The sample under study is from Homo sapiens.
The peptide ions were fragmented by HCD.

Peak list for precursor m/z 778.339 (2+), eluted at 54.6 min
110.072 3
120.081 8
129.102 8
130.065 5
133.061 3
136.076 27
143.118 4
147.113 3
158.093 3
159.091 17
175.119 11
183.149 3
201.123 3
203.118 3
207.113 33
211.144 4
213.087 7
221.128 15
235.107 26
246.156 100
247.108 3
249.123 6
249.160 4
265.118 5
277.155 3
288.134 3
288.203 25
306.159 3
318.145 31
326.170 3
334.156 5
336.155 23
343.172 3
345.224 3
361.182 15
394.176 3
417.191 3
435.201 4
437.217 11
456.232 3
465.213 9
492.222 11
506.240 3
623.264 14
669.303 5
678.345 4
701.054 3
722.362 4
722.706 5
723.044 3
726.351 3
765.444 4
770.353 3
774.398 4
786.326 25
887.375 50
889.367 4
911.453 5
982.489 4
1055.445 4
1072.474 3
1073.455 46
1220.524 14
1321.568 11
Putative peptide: AYTFWTYMMN(+0.98)AR
Estimated confidence: confident
Calculated monoisotopic mass: 1554.6636 Da | Intensity explained: 78% | Bonds covered: 10 of 11 | Protein: DNA repair nuclease/redox regulator APEX1 (APEX1, P27695) | Residues: 263-274 | Neutral mass: 1554.663 Da
Assignments:
y1: 175.119
y2: 246.156
y3: 361.182
y4: 492.222
y5: 623.264
y6: 786.326
y7: 887.375
y8: 1073.455
y9: 1220.524
y10: 1321.568
b2: 235.107
b3: 336.155
b5: 669.303
b6: 770.353
y1-NH3: 158.093
y3-H2O: 343.172
y8-H2O: 1055.445
b3-H2O: 318.145
b4-H2O: 465.213
a2: 207.113
int. TF-CO: 221.128
int. YT-H2O: 247.108
int. TF: 249.123
int. YT: 265.118
int. WT: 288.134
int. FW-CO: 306.159
int. FW: 334.156
int. TFW-H2O: 417.191
int. TFW: 435.201
F immonium: 120.081
Y immonium: 136.076
W immonium: 159.091